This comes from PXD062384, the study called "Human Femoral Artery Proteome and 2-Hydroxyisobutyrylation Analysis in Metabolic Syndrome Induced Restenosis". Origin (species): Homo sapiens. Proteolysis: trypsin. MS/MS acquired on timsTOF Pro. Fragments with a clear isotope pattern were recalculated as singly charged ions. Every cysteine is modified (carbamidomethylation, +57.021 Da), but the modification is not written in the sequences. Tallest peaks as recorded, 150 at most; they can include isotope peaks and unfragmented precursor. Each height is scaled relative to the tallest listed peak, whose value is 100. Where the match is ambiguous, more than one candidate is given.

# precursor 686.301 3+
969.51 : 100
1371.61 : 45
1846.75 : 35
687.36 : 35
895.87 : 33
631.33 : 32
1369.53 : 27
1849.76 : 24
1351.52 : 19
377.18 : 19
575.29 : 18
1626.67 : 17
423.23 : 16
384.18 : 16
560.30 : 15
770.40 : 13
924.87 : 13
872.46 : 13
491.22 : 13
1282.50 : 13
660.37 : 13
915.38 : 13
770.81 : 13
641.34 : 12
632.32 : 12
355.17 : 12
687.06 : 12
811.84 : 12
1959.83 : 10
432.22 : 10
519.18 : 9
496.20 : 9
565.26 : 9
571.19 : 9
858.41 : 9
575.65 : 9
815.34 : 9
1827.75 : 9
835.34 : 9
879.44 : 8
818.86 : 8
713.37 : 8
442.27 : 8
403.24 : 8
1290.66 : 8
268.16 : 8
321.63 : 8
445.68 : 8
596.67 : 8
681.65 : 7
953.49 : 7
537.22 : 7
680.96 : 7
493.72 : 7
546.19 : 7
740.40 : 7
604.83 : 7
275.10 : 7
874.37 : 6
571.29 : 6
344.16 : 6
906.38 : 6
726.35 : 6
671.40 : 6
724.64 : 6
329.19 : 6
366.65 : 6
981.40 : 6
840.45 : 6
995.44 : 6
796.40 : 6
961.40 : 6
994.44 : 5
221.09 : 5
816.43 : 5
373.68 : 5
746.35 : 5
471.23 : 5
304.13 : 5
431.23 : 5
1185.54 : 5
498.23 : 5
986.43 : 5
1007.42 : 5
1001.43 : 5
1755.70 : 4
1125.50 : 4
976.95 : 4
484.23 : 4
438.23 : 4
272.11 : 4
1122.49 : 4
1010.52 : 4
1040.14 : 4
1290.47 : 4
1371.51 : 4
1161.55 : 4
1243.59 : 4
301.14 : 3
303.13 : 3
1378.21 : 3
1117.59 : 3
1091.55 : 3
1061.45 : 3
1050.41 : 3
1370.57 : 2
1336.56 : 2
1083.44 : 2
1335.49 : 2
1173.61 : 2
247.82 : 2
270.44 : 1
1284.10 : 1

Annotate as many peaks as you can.
423.23  y3 +FTR
560.30  y4 +H
631.33  y5 +A
746.35  y6 +D
373.68  y6^2
906.38  y7 +C
1282.50  y10 +CES
1369.53  y11 +S
1626.67  y14 +SGL
1846.75  y16 +GY
1959.83  y17 +I
268.16  b3 +PIG
431.23  b4 +Y
1351.52  y11-H2O
915.38  y16-NH3^2

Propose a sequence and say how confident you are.
1. PIGYSGLSCESCDAHFTR 0.99

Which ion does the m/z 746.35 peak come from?
That's y6 at m/z 746.35, in other words the last 6 residues (DAHFTR), charge 1+.

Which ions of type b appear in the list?
b3 and b4.